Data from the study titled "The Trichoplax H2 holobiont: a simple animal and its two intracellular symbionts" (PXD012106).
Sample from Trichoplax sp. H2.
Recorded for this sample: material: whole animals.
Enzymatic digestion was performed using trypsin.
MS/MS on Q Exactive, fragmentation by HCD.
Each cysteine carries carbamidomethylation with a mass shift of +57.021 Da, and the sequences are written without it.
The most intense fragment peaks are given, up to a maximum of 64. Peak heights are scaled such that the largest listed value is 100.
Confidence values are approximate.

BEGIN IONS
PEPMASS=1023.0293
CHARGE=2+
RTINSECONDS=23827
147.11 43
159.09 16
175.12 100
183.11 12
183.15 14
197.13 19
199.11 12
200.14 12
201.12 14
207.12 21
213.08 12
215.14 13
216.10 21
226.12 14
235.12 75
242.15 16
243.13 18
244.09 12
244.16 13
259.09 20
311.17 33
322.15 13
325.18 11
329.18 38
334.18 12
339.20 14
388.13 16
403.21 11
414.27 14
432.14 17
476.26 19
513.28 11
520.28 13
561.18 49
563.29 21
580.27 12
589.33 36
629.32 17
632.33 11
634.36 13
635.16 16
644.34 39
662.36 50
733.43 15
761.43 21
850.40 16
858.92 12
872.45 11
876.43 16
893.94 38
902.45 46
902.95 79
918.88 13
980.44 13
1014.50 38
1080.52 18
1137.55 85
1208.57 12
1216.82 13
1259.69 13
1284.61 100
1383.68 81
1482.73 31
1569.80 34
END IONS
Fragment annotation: y1 +R at 175.12 | y5 at 589.33 | y8 +SAE at 876.43 | y10 +GF at 1080.52 | y11 +G at 1137.55 | y12 +F at 1284.61 | y13 +V at 1383.68 | y17 2+ at 902.45 | b3 +IGA at 242.15 | b4 +P at 339.20 | b5 +H at 476.26 | b6 +S at 563.29 | b7 +V at 662.36 | b8 +V at 761.43 | y17-NH3 2+ at 893.94 | b7-H2O at 644.34 | a7 at 634.36 | a8 at 733.43 | precursor-NH3 2+ at 1014.50 | internal-SL-H2O at 183.11 | internal-SL at 201.12 | internal-PH-CO at 207.12 | internal-GAP at 226.12 | internal-PH at 235.12 | internal-PHS at 322.15 | internal-PHSVV at 520.28 | y17 2+ isotope at 902.95
Possible peptides:
1. IGAPHSVVFGGFSAESLVDR (near certain)
Mods: none
Formula: C92H141N25O28
Calculated monoisotopic mass: 2044.0378 Da
Mass error: +3.1 ppm
Intensity explained: 60%
Cleavages seen: 11 of 19
Protein match: Acetyl-coenzyme A synthetase (TRIADDRAFT_27464, B3S2N4)
Precursor neutral mass: 2044.044 Da
Order taken from the database: I1-A3, G11-F12, S13-E15, S16-D19